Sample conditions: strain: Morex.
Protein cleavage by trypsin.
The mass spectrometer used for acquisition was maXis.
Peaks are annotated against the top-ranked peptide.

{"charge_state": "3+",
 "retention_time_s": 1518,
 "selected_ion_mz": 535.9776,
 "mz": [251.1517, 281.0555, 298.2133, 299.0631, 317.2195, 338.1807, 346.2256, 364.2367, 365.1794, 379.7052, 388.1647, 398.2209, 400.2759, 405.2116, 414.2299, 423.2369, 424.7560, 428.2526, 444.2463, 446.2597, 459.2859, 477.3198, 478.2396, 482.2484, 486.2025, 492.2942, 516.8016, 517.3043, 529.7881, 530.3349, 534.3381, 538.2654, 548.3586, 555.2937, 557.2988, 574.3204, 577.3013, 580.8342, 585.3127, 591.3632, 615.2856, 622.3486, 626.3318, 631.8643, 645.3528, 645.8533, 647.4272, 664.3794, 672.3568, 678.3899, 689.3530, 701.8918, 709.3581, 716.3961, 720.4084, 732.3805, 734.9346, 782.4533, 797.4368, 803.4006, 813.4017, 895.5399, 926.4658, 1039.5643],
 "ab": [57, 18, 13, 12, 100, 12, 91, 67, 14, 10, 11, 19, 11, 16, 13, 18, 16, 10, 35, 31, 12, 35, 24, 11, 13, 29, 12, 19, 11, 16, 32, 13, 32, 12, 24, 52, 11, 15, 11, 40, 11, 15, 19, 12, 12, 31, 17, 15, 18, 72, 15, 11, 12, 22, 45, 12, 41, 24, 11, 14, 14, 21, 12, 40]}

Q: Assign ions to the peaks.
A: [(317.2195, "y3"), (446.2597, "y4"), (574.3204, "y5"), (689.3530, "y6"), (803.4006, "y7"), (529.7881, "y9(2+)"), (678.3899, "y12(2+)"), (734.9346, "y13(2+)"), (251.1517, "b2"), (364.2367, "b3"), (477.3198, "b4"), (548.3586, "b5"), (647.4272, "b6"), (459.2859, "b8(2+)"), (516.8016, "b9(2+)"), (580.8342, "b10(2+)"), (645.3528, "b11(2+)"), (701.8918, "b12(2+)"), (428.2526, "y4-H2O"), (557.2988, "y5-NH3"), (346.2256, "b3-H2O"), (530.3349, "b5-H2O"), (298.2133, "internal-LLA")]

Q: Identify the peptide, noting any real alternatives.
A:
  HLLLAVRNDQELGK 0.99

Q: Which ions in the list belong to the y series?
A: y3, y4, y5, y6, y7, y9, y12 and y13.

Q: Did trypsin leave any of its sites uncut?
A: Cleavage was missed after R7, for a total of 1.

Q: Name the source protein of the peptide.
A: Histone H2A (LOC123452909, A0A8I6Y3U6), residues 80 to 93 (other genes whose proteins hold it: 1).